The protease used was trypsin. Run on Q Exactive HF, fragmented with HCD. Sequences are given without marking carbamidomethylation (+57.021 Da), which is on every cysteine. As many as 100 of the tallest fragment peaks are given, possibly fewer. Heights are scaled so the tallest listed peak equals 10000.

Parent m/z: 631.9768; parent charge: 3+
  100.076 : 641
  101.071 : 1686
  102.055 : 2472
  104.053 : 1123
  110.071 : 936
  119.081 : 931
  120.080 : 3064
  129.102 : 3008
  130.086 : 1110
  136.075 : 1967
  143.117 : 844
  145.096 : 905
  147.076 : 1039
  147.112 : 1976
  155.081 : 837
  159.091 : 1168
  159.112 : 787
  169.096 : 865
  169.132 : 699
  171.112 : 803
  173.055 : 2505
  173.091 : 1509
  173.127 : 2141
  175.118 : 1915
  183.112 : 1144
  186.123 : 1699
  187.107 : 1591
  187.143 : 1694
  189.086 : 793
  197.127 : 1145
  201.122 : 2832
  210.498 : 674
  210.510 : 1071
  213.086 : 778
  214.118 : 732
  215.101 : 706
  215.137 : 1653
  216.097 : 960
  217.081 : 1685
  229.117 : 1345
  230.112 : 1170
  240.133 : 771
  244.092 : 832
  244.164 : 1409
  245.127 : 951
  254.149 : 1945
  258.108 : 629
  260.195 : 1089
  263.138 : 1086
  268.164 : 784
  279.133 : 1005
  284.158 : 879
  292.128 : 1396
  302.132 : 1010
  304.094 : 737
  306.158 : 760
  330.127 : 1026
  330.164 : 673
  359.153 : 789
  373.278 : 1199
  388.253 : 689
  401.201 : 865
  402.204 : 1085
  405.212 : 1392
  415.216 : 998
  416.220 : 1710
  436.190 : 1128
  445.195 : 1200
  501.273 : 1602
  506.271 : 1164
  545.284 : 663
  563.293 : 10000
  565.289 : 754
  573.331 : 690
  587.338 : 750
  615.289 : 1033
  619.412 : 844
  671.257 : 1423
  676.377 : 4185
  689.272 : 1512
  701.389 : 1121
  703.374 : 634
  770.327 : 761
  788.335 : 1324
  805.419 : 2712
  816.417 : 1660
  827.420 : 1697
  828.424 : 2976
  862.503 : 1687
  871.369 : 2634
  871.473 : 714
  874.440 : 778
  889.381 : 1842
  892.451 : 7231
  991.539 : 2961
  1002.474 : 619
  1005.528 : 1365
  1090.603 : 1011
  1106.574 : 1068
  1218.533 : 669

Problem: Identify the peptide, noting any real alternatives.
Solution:
1. DKDGDGTVTISELGTVMR	99%

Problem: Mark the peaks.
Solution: 175.118 = y1, 306.158 = y2, 506.271 = y4, 563.293 = y5, 676.377 = y6, 805.419 = y7, 892.451 = y8, 1005.528 = y9, 1106.574 = y10, 359.153 = b3, 689.272 = b7, 788.335 = b8, 889.381 = b9, 445.195 = b9^2, 1002.474 = b10, 1218.533 = b12, 245.127 = y4-NH3^2, 545.284 = y5-H2O, 874.440 = y8-H2O, 671.257 = b7-H2O, 770.327 = b8-H2O, 871.369 = b9-H2O, 436.190 = b9-H2O^2, 330.164 = int(ISE), 401.201 = int(ELGT), 102.055 = imm. E, 104.053 = imm. M

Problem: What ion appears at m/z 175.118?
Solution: The ion observed at m/z 175.118 is y1. It represents the last residue (R), charge 1+.

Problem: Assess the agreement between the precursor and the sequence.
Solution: Calculated m/z: 631.9789; error: -3.4 ppm.